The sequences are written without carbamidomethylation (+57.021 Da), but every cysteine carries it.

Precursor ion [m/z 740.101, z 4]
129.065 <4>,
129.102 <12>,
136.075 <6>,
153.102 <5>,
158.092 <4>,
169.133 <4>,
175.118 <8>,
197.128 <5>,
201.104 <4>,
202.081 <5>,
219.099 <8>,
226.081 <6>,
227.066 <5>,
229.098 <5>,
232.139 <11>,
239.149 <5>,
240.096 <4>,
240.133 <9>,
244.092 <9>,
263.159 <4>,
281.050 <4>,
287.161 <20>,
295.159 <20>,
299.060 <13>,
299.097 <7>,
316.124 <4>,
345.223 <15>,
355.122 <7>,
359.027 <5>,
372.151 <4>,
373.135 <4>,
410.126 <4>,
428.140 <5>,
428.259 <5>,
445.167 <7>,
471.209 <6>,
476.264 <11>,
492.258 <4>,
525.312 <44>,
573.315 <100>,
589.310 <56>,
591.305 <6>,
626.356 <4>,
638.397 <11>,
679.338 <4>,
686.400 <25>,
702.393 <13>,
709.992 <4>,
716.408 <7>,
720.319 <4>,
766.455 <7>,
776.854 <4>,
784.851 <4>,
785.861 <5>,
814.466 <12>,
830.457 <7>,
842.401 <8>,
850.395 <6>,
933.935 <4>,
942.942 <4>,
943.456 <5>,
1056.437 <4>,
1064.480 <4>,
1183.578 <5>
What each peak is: 175.118 y1; 232.139 y2; 345.223 y3; 492.258 y4; 589.310 y5; 295.159 y5++; 702.393 y6; 830.457 y7; 591.305 y15+++; 943.456 y24+++; 373.135 b3; 785.861 b13++; 842.401 b14++; 942.942 b16++; 1064.480 b18++; 709.992 b18+++; 158.092 y1-NH3; 428.259 y4-CH4SO; 525.312 y5-CH4SO; 263.159 y5-CH4SO++; 638.397 y6-CH4SO; 766.455 y7-CH4SO; 227.066 b2-H2O; 355.122 b3-H2O; 679.338 b6-H2O; 720.319 b12-H2O++; 776.854 b13-H2O++; 933.935 b16-H2O++; 316.124 int. SNN; 372.151 int. NEQ; 445.167 int. SNNE
First choice: EDQKPVMDDQRDLISNNEQLPM[+15.9949]LGR 0.98
Modified residues: oxidation on M22
Explained intensity: 46%
Protein: HLA class II histocompatibility antigen gamma chain (CD74, P04233)
Location: 11-35
Organism: Homo sapiens
Neutral mass: 2956.375 Da

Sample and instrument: Taxon: Homo sapiens. The digesting enzyme was trypsin. Fragmentation = HCD.